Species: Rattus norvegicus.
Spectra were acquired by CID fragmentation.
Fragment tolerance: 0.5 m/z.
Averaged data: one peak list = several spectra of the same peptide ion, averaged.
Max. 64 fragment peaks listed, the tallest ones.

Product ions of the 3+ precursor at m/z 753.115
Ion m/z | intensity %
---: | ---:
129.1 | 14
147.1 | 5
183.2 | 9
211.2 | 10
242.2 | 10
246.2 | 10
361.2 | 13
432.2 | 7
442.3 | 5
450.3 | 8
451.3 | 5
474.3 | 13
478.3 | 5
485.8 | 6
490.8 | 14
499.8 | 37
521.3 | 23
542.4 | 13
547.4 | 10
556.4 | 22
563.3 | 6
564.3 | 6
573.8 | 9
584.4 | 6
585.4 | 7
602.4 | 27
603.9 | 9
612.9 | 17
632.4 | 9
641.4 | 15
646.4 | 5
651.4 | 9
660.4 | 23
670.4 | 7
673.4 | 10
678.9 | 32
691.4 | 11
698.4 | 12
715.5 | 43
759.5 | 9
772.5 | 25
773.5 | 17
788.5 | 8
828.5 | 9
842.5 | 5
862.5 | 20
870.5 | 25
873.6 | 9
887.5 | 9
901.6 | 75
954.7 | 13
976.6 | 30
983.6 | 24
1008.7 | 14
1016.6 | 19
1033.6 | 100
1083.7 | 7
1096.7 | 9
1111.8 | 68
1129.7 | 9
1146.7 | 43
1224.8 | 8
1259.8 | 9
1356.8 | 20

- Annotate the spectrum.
  y1 +K	147.1
y2 +V	246.2
y3 +D	361.2
y4 +I	474.3
y5 +Q	602.4
y6 +L	715.5
y7 +F	862.5
y8 +N	976.6
y9 +G	1033.6
y10 +I	1146.7
y10(2+)	573.8
y11 +I	1259.8
y12 +P	1356.8
y12(2+)	678.9
y19(2+)	1008.7
b2 +KL	242.2
b7	691.4
b8 +P	788.5
b9 +L	901.6
b10(2+) +P	499.8
b11 +I	1111.8
b11(2+)	556.4
b12 +I	1224.8
b12(2+)	612.9
b13(2+) +G	641.4
b16(2+) +NFL	828.5
y1-H2O	129.1
y5-H2O	584.4
y5-NH3	585.4
y9-NH3	1016.6
y10-NH3	1129.7
b7-H2O	673.4
b10-H2O(2+)	490.8
b11-H2O(2+)	547.4
b12-H2O(2+)	603.9
b13-H2O(2+)	632.4
a9	873.6
a11	1083.7
b14(2+) or y6-NH3	698.4

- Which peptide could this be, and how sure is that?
  1. KLPPGPTPLPIIGNFLQIDVK	high

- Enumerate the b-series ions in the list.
  b2, b7, b8, b9, b10, b11, b12, b13 and b16.